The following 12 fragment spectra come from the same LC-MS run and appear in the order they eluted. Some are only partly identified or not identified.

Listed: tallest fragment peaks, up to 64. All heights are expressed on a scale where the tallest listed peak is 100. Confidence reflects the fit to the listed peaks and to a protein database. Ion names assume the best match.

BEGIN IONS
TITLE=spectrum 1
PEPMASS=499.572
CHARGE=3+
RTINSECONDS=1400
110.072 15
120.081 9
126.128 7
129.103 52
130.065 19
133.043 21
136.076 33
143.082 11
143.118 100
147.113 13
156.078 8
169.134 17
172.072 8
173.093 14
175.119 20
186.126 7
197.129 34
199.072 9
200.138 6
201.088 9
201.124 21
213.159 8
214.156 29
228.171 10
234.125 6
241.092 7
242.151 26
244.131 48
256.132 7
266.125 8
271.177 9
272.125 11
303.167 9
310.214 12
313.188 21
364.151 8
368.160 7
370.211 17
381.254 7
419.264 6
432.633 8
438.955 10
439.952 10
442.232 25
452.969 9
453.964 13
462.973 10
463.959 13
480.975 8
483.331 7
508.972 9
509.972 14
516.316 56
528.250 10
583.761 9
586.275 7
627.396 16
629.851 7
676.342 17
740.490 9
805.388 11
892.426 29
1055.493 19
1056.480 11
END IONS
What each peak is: 129.103 is y1-H2O | 133.043 is imm. C(cam) | 136.076 is imm. Y | 143.118 is a1 | 147.113 is y1 | 214.156 is a2 | 242.151 is b2 | 272.125 is internal AAE | 313.188 is b3 | 364.151 is internal AEY | 370.211 is internal PSGK | 419.264 is y4 | 442.232 is b4 | 516.316 is y5 | 528.250 is y9^2+ | 583.761 is y10-H2O^2+ | 676.342 is y6 | 805.388 is y7 | 892.426 is y8 | 1055.493 is y9
Peptide call: [Carbamidomethyl]-IAAEYSEC[Carbamidomethyl]PSGKK, probability 75%

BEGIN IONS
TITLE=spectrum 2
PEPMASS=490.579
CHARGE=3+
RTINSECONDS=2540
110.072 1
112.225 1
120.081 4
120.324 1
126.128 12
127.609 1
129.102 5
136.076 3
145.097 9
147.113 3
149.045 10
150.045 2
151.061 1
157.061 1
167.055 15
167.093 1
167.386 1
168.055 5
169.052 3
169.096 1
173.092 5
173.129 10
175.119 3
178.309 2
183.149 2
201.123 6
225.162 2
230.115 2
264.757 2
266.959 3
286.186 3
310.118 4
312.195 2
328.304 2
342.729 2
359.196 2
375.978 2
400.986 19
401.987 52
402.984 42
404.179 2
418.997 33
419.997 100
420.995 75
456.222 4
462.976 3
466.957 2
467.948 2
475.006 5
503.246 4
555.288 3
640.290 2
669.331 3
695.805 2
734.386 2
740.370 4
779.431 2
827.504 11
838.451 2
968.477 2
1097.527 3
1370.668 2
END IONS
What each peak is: 110.072 is imm. H | 129.102 is y1-H2O | 145.097 is a2 | 147.113 is y1 | 173.092 is b2 | 456.222 is y3 | 555.288 is y4 | 669.331 is y5 | 740.370 is y6 | 968.477 is y8 | 1097.527 is y9
Peptide call: TATVEDIANVH[Carbamidomethyl]DK, probability 35%

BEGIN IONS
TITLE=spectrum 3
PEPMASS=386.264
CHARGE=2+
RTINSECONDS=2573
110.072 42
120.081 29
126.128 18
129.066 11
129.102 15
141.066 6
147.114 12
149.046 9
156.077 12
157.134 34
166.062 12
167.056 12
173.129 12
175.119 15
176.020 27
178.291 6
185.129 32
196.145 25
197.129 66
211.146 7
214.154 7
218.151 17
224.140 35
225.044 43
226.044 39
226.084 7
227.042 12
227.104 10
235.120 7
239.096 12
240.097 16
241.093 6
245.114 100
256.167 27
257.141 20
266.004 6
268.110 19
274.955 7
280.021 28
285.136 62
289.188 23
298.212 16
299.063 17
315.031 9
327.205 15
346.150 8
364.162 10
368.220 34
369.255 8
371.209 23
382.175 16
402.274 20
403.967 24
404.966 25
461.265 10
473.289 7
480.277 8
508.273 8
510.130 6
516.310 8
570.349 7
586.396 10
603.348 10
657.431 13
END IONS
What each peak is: 129.102 is y1-H2O | 147.114 is y1 | 157.134 is a2 | 185.129 is b2 | 218.151 is y2 | 256.167 is b3 | 289.188 is y3 | 369.255 is b4 | 402.274 is y4 | 586.396 is y6 | 657.431 is y7
Peptide call: IAAIIAAK as its M+1 isotope, probability 99%
Modifications: none; Chemical formula: C36H67N9O9; Calculated mass: 769.5062 Da; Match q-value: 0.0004; Residues whose order the peaks leave open: none

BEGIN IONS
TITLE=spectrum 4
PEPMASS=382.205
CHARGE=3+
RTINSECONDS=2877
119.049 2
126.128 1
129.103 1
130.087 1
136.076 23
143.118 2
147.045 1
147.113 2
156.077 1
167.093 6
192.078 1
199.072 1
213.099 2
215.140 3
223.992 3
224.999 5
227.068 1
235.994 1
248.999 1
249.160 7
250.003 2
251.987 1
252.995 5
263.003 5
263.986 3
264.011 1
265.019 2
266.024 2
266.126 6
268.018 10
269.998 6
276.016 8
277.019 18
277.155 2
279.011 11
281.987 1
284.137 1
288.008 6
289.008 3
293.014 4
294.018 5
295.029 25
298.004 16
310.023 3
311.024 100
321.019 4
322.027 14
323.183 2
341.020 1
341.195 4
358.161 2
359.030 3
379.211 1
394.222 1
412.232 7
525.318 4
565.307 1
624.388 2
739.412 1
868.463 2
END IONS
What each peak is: 129.103 is y1-H2O | 130.087 is y1-NH3 | 136.076 is imm. Y | 147.113 is y1 | 249.160 is a2 | 277.155 is b2 | 323.183 is y2-H2O | 341.195 is y2 | 394.222 is y3-H2O | 412.232 is y3 | 525.318 is y4 | 624.388 is y5 | 739.412 is y6 | 868.463 is y7
Peptide call: YLEDVIAH[Carbamidomethyl]K, probability 75%

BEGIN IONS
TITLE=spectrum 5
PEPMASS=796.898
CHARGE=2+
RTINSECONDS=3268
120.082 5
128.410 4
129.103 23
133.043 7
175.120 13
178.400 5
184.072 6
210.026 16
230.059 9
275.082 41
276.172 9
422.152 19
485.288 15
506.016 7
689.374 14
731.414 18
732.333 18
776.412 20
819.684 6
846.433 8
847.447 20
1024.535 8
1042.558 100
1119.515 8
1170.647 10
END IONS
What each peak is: 120.082 is imm. F | 133.043 is a1 | 175.120 is y1 | 275.082 is b2 | 276.172 is internal FK | 422.152 is b3 | 731.414 is y6 | 846.433 is y7 | 1024.535 is y9-H2O | 1042.558 is y9 | 1170.647 is y10
Peptide call: C[Carbamidomethyl]NFKPVDSVQIER as its M+1 isotope, probability 99%
Modifications: carbamidomethylation on C1; Chemical formula: C68H110N20O22S; Calculated mass: 1590.7824 Da; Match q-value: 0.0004; Residues whose order the peaks leave open: C1-N2, P5-V6, S8-E12

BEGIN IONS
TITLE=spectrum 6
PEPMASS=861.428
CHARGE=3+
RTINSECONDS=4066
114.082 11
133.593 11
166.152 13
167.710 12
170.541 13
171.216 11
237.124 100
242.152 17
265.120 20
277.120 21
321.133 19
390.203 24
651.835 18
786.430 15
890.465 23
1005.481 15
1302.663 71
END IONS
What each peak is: 237.124 is a2 | 242.152 is internal LQ | 265.120 is b2 | 651.835 is y12^2+ | 890.465 is y8 | 1302.663 is y12
Peptide call: TYNTAADSLLQTPTVDSENGVKEK as its M+1 isotope, probability 60%

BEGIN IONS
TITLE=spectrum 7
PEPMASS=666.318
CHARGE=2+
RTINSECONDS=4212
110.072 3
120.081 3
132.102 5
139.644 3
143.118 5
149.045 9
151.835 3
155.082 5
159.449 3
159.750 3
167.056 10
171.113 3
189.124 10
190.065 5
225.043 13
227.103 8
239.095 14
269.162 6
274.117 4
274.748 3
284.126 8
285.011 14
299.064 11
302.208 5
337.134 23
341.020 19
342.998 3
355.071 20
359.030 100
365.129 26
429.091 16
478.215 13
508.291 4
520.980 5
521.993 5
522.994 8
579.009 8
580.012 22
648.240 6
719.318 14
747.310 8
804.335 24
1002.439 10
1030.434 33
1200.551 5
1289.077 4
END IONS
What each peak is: 132.102 is y1 | 171.113 is y2-H2O | 189.124 is y2 | 302.208 is y3 | 648.240 is b5 | 719.318 is a6 | 747.310 is b6 | 804.335 is b7 | 1002.439 is a9 | 1030.434 is b9 | 1200.551 is b11
Peptide call: SRDEC[Carbamidomethyl]VGPELGL, probability 99%
Modifications: carbamidomethylation on C5; Chemical formula: C54H90N16O21S; Calculated mass: 1330.6187 Da; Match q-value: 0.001; Specificity: one end was not made by the enzyme; Residues whose order the peaks leave open: S1-C5, P8-E9

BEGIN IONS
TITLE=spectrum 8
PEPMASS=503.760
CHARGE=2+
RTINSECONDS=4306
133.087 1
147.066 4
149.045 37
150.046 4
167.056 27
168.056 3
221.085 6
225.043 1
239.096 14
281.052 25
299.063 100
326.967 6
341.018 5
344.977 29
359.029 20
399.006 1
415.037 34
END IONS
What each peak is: nothing assigned
Peptide call: AAELWPYR as its M+1 isotope, probability 40%

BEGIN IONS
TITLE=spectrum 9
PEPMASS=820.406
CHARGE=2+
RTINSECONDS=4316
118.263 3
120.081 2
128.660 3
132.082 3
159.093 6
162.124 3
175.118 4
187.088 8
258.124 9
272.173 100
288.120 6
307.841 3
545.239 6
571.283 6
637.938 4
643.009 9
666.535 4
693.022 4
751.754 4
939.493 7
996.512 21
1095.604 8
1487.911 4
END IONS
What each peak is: 159.093 is imm. W | 175.118 is y1 | 258.124 is b2 | 272.173 is y2 | 288.120 is internal TDA | 545.239 is b5 | 571.283 is y5 | 939.493 is y9 | 996.512 is y10
Peptide call: AWTDAVGPTGLPSDPR, probability 90%
Modifications: none; Chemical formula: C72H110N20O24; Calculated mass: 1638.8002 Da; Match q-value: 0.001; Specificity: one end was not made by the enzyme; Residues whose order the peaks leave open: A1-W2, T3-A5, P8-L11, P12-D14

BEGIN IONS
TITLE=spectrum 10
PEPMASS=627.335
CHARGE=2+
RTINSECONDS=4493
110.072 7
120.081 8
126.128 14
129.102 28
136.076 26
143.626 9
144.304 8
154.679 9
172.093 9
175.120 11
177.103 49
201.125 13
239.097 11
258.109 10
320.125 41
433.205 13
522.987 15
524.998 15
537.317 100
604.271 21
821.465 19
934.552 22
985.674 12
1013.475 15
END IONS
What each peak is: 120.081 is imm. F | 175.120 is y1 | 177.103 is a1 | 320.125 is b2 | 433.205 is b3 | 537.317 is y5 | 604.271 is b5 | 821.465 is y8 | 934.552 is y9
Peptide call: [Carbamidomethyl]-FDLNGIPPAPR, probability 75%

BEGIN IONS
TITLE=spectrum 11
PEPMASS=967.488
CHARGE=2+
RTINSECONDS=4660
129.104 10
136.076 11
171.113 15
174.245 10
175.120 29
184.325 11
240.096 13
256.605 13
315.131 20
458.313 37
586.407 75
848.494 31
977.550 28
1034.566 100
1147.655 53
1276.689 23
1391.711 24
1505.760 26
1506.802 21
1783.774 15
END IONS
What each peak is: 171.113 is b2 | 175.120 is y1 | 315.131 is internal GEQ | 458.313 is y4 | 586.407 is y5 | 848.494 is y7 | 977.550 is y8 | 1034.566 is y9 | 1147.655 is y10 | 1276.689 is y11 | 1391.711 is y12 | 1505.760 is y13
Peptide call: IGEQNDELGEFDKGIIR as its M+1 isotope, probability 99%
Modifications: none; Chemical formula: C83H133N23O30; Calculated mass: 1931.9589 Da; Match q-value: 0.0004; Residues whose order the peaks leave open: I1-G2, E3-Q4, F11-D12, G14-I16

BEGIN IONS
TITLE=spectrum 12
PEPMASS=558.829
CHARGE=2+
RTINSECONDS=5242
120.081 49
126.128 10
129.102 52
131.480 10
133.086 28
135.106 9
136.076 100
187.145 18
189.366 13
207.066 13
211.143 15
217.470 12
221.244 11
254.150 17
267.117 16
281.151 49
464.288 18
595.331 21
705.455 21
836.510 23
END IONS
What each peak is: 136.076 is imm. Y | 254.150 is internal PGV | 281.151 is y2 | 464.288 is internal PGVPI | 595.331 is internal PGVPIM | 705.455 is b7 | 836.510 is b8
Peptide call: KIPGVPIMYV, probability 60%

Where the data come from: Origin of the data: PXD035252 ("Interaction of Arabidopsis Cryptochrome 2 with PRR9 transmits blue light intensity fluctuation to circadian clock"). The sample is from Arabidopsis thaliana. The study asks how blue light intensity reaches the Arabidopsis circadian clock, showing that CRY2 binds the clock protein PRR9 and limits its phosphorylation. Immunoprecipitation-mass spectrometry of PRR9-GFP from blue-light-exposed transgenic seedlings, in biological replicates, was used to map in vivo PRR9 phosphorylation sites. Sample details: genotype: PRR9:PRR9-GFP transgenic; material: seedlings; treatment: blue light 40 µmol m-2 s-1; time: 5 h blue light from ZT0 (ZT5); medium: MS medium with 3% sucrose; extract: GFP-Trap immunoprecipitation of PRR9-GFP, on-bead trypsin digest. Enzyme: trypsin. Precursors were fragmented using HCD; instrument: Orbitrap Fusion Lumos.